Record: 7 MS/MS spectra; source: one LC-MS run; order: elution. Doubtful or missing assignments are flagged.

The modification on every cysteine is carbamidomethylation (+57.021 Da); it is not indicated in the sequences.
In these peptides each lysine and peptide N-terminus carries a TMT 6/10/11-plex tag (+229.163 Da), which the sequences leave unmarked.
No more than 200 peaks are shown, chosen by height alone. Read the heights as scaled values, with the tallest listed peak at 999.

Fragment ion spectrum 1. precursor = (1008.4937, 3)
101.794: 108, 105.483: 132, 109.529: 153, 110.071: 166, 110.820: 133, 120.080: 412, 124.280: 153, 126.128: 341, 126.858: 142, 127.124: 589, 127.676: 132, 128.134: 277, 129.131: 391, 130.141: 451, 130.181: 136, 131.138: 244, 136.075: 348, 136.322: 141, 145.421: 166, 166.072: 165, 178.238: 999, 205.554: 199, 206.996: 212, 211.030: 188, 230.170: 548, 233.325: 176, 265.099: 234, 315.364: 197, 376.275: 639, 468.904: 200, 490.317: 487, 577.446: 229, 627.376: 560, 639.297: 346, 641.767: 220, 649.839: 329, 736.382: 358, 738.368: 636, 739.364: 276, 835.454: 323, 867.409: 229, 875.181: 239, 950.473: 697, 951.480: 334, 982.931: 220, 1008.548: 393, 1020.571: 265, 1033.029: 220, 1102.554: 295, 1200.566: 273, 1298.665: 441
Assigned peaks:
376.28: y1
490.32: y2
627.38: y3
1102.55: y7
1298.67: y9
649.84: y9(2+)
736.38: b4
835.45: b5
950.47: b6
1200.57: b8
110.07: H immonium
120.08: F immonium
136.08: Y immonium
230.17: tag ion
126.13: reporter
127.12: reporter
128.13: reporter
129.13: reporter
130.14: reporter
131.14: reporter
951.48: b6 13C
Assignment: YQTNVDYSFFTEPVSCEVHNK selected as M+1 - high
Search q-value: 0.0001

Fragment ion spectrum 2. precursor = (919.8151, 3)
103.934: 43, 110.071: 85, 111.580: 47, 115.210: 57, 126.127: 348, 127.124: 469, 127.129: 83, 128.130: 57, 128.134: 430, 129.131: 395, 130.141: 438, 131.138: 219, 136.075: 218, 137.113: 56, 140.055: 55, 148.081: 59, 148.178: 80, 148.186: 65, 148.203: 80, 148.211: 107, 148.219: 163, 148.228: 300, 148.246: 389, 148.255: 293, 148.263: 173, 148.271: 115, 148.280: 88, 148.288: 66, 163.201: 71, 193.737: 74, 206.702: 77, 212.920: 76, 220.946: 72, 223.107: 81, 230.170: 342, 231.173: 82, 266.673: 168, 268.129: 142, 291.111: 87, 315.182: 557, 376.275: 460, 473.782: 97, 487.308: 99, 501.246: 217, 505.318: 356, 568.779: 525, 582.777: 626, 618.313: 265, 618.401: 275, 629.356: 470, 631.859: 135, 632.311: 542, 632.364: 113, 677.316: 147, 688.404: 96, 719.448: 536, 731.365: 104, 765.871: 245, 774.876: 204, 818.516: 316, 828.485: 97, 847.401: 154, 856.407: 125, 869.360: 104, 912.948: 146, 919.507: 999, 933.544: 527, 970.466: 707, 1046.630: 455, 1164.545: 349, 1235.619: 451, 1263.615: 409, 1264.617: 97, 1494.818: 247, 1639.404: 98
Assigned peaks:
376.28: y1
505.32: y2
618.40: y3
719.45: y4
818.52: y5
933.54: y6
1046.63: y7
1494.82: y11
629.36: b3
315.18: b3(2+)
501.25: b7(2+)
1164.55: b8
582.78: b8(2+)
1263.62: b9
632.31: b9(2+)
731.37: b11(2+)
774.88: b12(2+)
856.41: b13(2+)
912.95: b14(2+)
970.47: b15(2+)
487.31: y2-18
765.87: b12-18(2+)
847.40: b13-18(2+)
1235.62: a9
677.32: internal-PTSYID
136.08: Y immonium
230.17: tag ion
126.13: reporter
127.12: reporter
127.13: reporter
128.13: reporter
128.13: reporter
129.13: reporter
130.14: reporter
131.14: reporter
231.17: tag ion 13C
1264.62: b9 13C
Assignment: RQN[Deamidated]GEEGYVPTSYIDVTLEK - very high
Precursor error: -1.4 ppm

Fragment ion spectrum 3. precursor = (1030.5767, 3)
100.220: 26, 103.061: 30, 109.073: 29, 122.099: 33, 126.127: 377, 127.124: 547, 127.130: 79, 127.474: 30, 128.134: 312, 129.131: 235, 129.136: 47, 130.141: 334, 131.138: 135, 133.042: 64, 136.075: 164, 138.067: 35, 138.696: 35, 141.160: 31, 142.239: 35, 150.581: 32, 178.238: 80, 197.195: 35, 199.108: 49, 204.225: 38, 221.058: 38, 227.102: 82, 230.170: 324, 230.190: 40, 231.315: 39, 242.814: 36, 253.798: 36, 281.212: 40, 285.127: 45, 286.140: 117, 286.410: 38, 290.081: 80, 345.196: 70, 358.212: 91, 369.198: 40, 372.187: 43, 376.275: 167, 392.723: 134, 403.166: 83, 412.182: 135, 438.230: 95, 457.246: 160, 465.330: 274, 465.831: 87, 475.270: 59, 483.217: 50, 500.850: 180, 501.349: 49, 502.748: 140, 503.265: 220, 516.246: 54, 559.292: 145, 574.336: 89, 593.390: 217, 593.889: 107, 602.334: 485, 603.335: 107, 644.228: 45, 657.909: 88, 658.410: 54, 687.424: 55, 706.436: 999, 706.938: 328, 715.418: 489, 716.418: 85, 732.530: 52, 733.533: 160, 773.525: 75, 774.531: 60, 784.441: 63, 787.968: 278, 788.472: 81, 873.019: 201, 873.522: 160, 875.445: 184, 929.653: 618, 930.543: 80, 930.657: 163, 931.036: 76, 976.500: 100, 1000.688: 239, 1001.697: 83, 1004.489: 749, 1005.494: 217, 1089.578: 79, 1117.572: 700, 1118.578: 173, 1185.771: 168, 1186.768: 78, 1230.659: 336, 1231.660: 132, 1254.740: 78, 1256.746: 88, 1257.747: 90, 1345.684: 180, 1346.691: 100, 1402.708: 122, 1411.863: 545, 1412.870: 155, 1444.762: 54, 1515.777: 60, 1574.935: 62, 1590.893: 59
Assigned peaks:
376.28: y1
733.53: y2
929.65: y4
465.33: y4(2+)
1000.69: y5
500.85: y5(2+)
1185.77: y7
593.39: y7(2+)
657.91: y8(2+)
1411.86: y9
706.44: y9(2+)
1574.94: y10
787.97: y10(2+)
873.02: y12(2+)
930.54: y13(2+)
345.20: b1
503.27: b3
602.33: b4
715.42: b5
875.45: b6
1004.49: b7
1117.57: b8
1230.66: b9
1345.68: b10
1402.71: b11
475.27: a3
574.34: a4
687.42: a5
976.50: a7
1089.58: a8
199.11: internal-PE-28
227.10: internal-PE
286.14: internal-IN[Deamidated]G
290.08: internal-CE
403.17: internal-LCE
412.18: internal-PEGQ
483.22: internal-PEGQA
516.25: internal-LCEL
133.04: C(cam) immonium
136.08: Y immonium
230.17: tag ion
126.13: reporter
127.12: reporter
127.13: reporter
128.13: reporter
129.13: reporter
129.14: reporter
130.14: reporter
131.14: reporter
465.83: y4(2+) 13C
501.35: y5(2+) 13C
593.89: y7(2+) 13C
603.34: b4 13C
658.41: y8(2+) 13C
706.94: y9(2+) 13C
716.42: b5 13C
788.47: y10(2+) 13C
873.52: y12(2+) 13C
930.66: y4 13C
1001.70: y5 13C
1005.49: b7 13C
1118.58: b8 13C
1186.77: y7 13C
1231.66: b9 13C
1346.69: b10 13C
1412.87: y9 13C
Assignment: DGTVLCELIN[Deamidated]GLYPEGQAPVKK - very high
Precursor error: -0.1 ppm; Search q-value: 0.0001

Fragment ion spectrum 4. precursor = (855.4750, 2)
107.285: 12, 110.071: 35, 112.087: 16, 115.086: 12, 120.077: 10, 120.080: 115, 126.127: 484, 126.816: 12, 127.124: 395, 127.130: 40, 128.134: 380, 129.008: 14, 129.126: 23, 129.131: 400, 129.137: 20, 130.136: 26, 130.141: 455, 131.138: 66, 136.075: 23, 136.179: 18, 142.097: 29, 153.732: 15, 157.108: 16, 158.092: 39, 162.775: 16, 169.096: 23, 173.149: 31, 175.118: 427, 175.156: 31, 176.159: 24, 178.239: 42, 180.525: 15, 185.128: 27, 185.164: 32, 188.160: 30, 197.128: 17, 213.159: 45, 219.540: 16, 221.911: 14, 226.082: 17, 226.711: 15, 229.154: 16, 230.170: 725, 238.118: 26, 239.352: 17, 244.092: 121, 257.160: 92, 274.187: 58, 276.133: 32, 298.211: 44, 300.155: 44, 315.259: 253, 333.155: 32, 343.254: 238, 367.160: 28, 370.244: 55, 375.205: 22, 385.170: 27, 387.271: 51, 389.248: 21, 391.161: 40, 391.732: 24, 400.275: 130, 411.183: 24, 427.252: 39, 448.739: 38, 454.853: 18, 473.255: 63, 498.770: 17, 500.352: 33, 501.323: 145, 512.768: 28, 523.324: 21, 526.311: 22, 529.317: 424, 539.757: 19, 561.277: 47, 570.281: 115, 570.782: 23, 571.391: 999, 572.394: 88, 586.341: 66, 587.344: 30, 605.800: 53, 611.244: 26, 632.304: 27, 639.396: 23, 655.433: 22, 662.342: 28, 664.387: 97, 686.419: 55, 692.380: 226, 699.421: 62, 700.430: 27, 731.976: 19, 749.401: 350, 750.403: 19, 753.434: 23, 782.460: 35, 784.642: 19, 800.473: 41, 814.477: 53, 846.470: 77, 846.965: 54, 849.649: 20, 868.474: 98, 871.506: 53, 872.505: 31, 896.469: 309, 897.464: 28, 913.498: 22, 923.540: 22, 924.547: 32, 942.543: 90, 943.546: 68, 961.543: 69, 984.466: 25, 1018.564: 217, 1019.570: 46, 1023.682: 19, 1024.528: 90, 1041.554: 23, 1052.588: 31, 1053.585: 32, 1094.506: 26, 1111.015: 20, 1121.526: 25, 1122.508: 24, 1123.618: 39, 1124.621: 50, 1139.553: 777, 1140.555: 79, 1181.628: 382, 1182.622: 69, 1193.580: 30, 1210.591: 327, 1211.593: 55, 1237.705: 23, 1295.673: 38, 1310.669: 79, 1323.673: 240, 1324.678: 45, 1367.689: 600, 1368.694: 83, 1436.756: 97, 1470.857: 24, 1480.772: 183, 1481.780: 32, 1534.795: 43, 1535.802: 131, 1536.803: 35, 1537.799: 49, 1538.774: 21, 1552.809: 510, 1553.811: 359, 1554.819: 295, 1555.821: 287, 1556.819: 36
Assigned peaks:
175.12: y1
274.19: y2
387.27: y3
500.35: y4
571.39: y5
686.42: y6
814.48: y7
961.54: y8
1018.56: y9
1181.63: y10
1310.67: y11
1367.69: y12
343.25: b1
400.28: b2
529.32: b3
692.38: b4
749.40: b5
896.47: b6
1024.53: b7
1139.55: b8
1210.59: b9
1323.67: b10
1436.76: b11
157.11: y1-18
158.09: y1-17
257.16: y2-17
370.24: y3-17
315.26: a1
501.32: a3
664.39: a4
868.47: a6
1295.67: a10
846.47: prec-18(2+)
185.13: internal-AL
185.16: internal-LV-28
213.16: internal-LV
244.09: internal-QN[Deamidated]
276.13: internal-FQ
298.21: internal-ALL
300.16: internal-N[Deamidated]AL
333.16: internal-GFQ
391.16: internal-FQN[Deamidated]
112.09: R-17 immonium
120.08: F immonium
136.08: Y immonium
230.17: tag ion
126.13: reporter
127.12: reporter
127.13: reporter
128.13: reporter
129.13: reporter
129.13: reporter
129.14: reporter
130.14: reporter
130.14: reporter
131.14: reporter
572.39: y5 13C
750.40: b5 13C
846.97: prec-18(2+) 13C
1019.57: y9 13C
1140.56: b8 13C
1182.62: y10 13C
1211.59: b9 13C
1324.68: b10 13C
1368.69: y12 13C
Assignment: LGEYGFQN[Deamidated]ALLVR - low; or LGEYGFQN[Deamidated]ALIVR - low

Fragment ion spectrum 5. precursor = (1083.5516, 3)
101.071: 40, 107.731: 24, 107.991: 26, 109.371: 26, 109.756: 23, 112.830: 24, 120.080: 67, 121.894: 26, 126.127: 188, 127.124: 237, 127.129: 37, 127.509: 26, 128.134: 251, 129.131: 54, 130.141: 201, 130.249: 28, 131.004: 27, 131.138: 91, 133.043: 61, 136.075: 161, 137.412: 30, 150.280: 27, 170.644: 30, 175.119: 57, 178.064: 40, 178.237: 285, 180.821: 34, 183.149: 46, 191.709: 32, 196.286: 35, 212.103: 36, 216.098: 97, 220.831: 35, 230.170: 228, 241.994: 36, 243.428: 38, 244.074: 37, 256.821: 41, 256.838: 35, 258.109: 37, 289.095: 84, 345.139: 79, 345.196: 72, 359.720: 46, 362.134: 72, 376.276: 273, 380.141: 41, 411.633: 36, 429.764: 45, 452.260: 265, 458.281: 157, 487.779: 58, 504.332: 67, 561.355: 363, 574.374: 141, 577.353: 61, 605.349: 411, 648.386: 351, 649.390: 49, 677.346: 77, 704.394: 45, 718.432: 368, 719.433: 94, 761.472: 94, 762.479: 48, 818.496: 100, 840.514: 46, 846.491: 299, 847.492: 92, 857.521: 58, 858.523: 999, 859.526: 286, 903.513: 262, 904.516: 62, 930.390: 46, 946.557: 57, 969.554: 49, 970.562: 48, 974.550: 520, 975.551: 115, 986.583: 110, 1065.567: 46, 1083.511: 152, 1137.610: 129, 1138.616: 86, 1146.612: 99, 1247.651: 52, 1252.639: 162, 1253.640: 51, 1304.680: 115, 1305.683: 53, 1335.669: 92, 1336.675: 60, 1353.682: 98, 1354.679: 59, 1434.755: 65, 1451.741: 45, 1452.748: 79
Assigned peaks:
376.28: y1
504.33: y2
561.36: y3
648.39: y4
761.47: y5
858.52: y6
429.76: y6(2+)
986.58: y7
1146.61: y8
1247.65: y9
1304.68: y10
1451.74: y11
345.20: b1
458.28: b2
605.35: b3
718.43: b4
846.49: b5
903.51: b6
974.55: b7
1137.61: b8
1252.64: b9
1353.68: b10
1452.75: b11
840.51: y6-18
969.55: y7-17
1335.67: b10-18
1434.76: b11-18
577.35: a3
818.50: a5
946.56: a7
216.10: internal-SQ
258.11: internal-QE
289.10: internal-CQ
345.14: internal-SQE
362.13: internal-YDT-18
380.14: internal-YDT
101.07: Q immonium
120.08: F immonium
133.04: C(cam) immonium
136.08: Y immonium
230.17: tag ion
126.13: reporter
127.12: reporter
127.13: reporter
128.13: reporter
129.13: reporter
130.14: reporter
131.14: reporter
649.39: y4 13C
719.43: b4 13C
762.48: y5 13C
847.49: b5 13C
859.53: y6 13C
904.52: b6 13C
970.56: y7-17 13C
975.55: b7 13C
1138.62: b8 13C
1253.64: b9 13C
1305.68: y10 13C
1336.68: b10-18 13C
1354.68: b10 13C
Assignment: DLFIQGAYDTVSQEFGTCQPLSGQK selected as M+1 - very high
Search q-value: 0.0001

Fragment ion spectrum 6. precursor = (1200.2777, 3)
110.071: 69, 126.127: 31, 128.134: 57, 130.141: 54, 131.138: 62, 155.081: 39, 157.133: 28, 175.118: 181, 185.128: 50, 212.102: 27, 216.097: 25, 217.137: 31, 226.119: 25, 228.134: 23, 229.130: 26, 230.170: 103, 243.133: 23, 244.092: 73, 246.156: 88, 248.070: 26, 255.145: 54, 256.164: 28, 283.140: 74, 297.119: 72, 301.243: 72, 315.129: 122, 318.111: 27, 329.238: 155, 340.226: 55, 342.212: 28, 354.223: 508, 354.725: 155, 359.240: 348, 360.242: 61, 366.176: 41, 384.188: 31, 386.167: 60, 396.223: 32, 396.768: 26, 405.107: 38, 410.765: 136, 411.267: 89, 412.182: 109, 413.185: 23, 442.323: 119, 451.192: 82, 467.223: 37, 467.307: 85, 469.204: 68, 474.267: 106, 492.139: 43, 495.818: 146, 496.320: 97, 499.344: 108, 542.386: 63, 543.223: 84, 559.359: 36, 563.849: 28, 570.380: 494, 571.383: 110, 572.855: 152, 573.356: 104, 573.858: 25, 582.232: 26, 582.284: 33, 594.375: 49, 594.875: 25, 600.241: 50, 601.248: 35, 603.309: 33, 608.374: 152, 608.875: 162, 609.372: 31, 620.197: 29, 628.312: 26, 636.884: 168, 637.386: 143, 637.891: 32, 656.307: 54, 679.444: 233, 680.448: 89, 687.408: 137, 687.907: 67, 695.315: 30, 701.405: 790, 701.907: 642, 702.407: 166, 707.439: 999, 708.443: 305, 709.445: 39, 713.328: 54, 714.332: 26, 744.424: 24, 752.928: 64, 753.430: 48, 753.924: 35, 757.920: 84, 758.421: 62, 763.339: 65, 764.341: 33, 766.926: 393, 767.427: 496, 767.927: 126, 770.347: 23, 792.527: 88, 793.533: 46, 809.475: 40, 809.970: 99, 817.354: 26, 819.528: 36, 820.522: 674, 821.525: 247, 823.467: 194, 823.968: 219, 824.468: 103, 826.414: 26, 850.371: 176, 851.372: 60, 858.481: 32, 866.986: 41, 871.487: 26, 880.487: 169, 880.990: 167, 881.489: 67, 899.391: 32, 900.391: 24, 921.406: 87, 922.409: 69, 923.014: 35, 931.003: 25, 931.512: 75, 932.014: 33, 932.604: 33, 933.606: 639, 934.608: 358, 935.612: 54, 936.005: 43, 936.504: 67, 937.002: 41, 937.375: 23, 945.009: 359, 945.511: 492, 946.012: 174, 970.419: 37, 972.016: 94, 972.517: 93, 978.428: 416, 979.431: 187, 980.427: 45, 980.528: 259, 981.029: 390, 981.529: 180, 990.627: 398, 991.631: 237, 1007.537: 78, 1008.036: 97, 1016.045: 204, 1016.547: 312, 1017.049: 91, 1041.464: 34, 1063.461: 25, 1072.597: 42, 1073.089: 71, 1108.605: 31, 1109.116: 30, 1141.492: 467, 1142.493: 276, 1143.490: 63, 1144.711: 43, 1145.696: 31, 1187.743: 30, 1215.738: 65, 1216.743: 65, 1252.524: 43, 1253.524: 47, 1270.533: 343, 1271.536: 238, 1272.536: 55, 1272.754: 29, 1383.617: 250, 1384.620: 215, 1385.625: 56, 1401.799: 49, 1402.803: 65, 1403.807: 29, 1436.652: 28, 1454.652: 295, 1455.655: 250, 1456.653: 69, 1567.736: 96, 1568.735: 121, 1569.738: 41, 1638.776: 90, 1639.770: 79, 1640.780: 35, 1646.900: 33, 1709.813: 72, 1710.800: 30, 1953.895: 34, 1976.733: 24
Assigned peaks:
175.12: y1
246.16: y2
359.24: y3
474.27: y4
603.31: y5
763.34: y6
850.37: y7
921.41: y8
978.43: y9
1141.49: y10
1270.53: y11
1383.62: y12
1454.65: y13
1567.74: y14
1638.78: y15
1709.81: y16
329.24: b1
442.32: b2
499.34: b3
570.38: b4
707.44: b5
354.22: b5(2+)
820.52: b6
410.77: b6(2+)
933.61: b7
467.31: b7(2+)
990.63: b8
495.82: b8(2+)
1144.71: b10
572.86: b10(2+)
1215.74: b11
608.37: b11(2+)
1272.75: b12
636.88: b12(2+)
1401.80: b13
701.41: b13(2+)
766.93: b14(2+)
823.47: b15(2+)
880.49: b16(2+)
945.01: b17(2+)
980.53: b18(2+)
1016.05: b19(2+)
1072.60: b20(2+)
229.13: y2-17
342.21: y3-17
1252.52: y11-18
1436.65: y13-18
563.85: b10-18(2+)
757.92: b14-18(2+)
871.49: b16-18(2+)
936.01: b17-18(2+)
936.50: b17-17(2+)
972.02: b18-17(2+)
1007.54: b19-17(2+)
301.24: a1
542.39: a4
679.44: a5
792.53: a6
1187.74: a11
155.08: internal-GP
157.13: internal-AL-28
185.13: internal-AL
212.10: internal-GPG
216.10: internal-GAS
226.12: internal-PGA
228.13: internal-IN
243.13: internal-LE
244.09: internal-NE
248.07: internal-SC
256.16: internal-AAL
283.14: internal-GPGA
297.12: internal-NEA-18
315.13: internal-NEA
318.11: internal-GEM
386.17: internal-NEAA
405.11: internal-CED
412.18: internal-PGAGE
492.14: internal-SCED
543.22: internal-PGAGEM
110.07: H immonium
230.17: tag ion
126.13: reporter
128.13: reporter
130.14: reporter
131.14: reporter
354.73: b5(2+) 13C
360.24: y3 13C
411.27: b6(2+) 13C
413.19: internal-PGAGE 13C
496.32: b8(2+) 13C
571.38: b4 13C
573.36: b10(2+) 13C
573.86: b10(2+) 13C2
608.88: b11(2+) 13C
609.37: b11(2+) 13C2
637.39: b12(2+) 13C
637.89: b12(2+) 13C2
680.45: a5 13C
701.91: b13(2+) 13C
702.41: b13(2+) 13C2
708.44: b5 13C
709.45: b5 13C2
758.42: b14-18(2+) 13C
764.34: y6 13C
767.43: b14(2+) 13C
767.93: b14(2+) 13C2
793.53: a6 13C
821.53: b6 13C
823.97: b15(2+) 13C
824.47: b15(2+) 13C2
851.37: y7 13C
880.99: b16(2+) 13C
881.49: b16(2+) 13C2
922.41: y8 13C
934.61: b7 13C
935.61: b7 13C2
937.00: b17-17(2+) 13C
945.51: b17(2+) 13C
946.01: b17(2+) 13C2
972.52: b18-17(2+) 13C
979.43: y9 13C
980.43: y9 13C2
981.03: b18(2+) 13C
981.53: b18(2+) 13C2
991.63: b8 13C
1008.04: b19-17(2+) 13C
1016.55: b19(2+) 13C
1017.05: b19(2+) 13C2
1142.49: y10 13C
1143.49: y10 13C2
1216.74: b11 13C
1253.52: y11-18 13C
1271.54: y11 13C
1272.54: y11 13C2
1384.62: y12 13C
1385.63: y12 13C2
1402.80: b13 13C
1403.81: b13 13C2
1455.66: y13 13C
1456.65: y13 13C2
1568.74: y14 13C
1569.74: y14 13C2
1639.77: y15 13C
1640.78: y15 13C2
Assignment: VLGAHILGPGAGEMINEAALALEYGASCEDIAR selected as M+1 - high

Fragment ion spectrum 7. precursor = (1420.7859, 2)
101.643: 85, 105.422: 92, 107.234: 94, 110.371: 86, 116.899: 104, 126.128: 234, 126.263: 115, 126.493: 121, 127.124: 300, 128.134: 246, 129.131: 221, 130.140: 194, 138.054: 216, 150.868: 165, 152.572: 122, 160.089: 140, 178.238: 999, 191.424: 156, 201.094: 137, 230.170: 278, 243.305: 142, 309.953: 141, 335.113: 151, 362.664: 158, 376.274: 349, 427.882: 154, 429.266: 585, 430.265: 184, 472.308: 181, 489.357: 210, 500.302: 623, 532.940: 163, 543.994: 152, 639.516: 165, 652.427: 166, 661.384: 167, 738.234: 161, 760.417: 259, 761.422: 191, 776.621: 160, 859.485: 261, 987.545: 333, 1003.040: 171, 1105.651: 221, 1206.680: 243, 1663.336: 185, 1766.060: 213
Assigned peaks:
376.27: y1
489.36: y2
652.43: y3
1105.65: y8
1206.68: y9
429.27: b3
500.30: b4
760.42: b6
859.49: b7
987.55: b8
472.31: a4
230.17: tag ion
126.13: reporter
127.12: reporter
128.13: reporter
129.13: reporter
130.14: reporter
430.27: b3 13C
761.42: b6 13C
Assignment: AGAAPYVQAFDSLLTGPVAEYLK selected as M+1 - high
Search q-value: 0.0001

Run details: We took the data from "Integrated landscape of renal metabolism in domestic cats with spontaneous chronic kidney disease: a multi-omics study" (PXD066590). Sample source (organism): Felis catus. The sample: material: kidney cortex. The protease used was trypsin. Run on Orbitrap Fusion Lumos.